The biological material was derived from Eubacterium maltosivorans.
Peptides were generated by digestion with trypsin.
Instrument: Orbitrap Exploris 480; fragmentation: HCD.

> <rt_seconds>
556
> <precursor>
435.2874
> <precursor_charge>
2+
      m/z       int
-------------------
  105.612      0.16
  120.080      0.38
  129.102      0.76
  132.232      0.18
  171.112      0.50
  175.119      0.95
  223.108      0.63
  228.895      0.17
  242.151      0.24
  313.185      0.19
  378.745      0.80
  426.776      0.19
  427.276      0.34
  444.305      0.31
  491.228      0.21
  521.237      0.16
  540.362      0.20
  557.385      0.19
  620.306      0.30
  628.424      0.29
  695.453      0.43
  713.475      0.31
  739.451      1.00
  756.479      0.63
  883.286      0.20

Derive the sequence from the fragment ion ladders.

The precursor's neutral mass is 868.560 Da, given m/z 435.2874 and charge 2+.

y-ion series, C-terminus onward, starting at 19.018 (water plus a proton):
y1 175.119: +156.101 = R
y3 444.305: +269.186 = a gap consistent with L/I + R
y4 557.385: +113.080 = L/I
y5 628.424: +71.039 = A
y(n) 756.479: +128.055 = a gap consistent with Q, or A + G
Last y -> MH+ (whole peptide): 113.09 = L/I

The b series goes from the N-terminus, and its starting value is a proton (1.007):
b2 171.112: +170.105 = a gap consistent with A + V, or G + L/I
b3 242.151: +71.039 = A
b4 313.185: +71.034 = A
b(n) 695.453: +382.268 = an unread stretch
Whole peptide (MH+, less water) minus the last b ion: 156.10 = R

Across the two ladders, b 171.112 to the complement of y 756.479: 57.02 = G

Sequence with mass gaps: LGAAL{269.186}R. L stands for leucine or isoleucine, which have the same mass.

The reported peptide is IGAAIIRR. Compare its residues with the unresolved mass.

IR weighs 269.185, for the gap of 269.186.
The whole peptide comes to 868.561 Da, against 868.560 measured.

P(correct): 0.99
Matched peaks:
175.119,y1 +R
444.305,y3 +IR
557.385,y4 +I
628.424,y5 +A
756.479,y7 +GA
378.745,y7 2+
171.112,b2 +IG
242.151,b3 +A
313.185,b4 +A
695.453,b7 +IIR
427.276,y3-NH3
540.362,y4-NH3
739.451,y7-NH3
426.776,prec-NH3 2+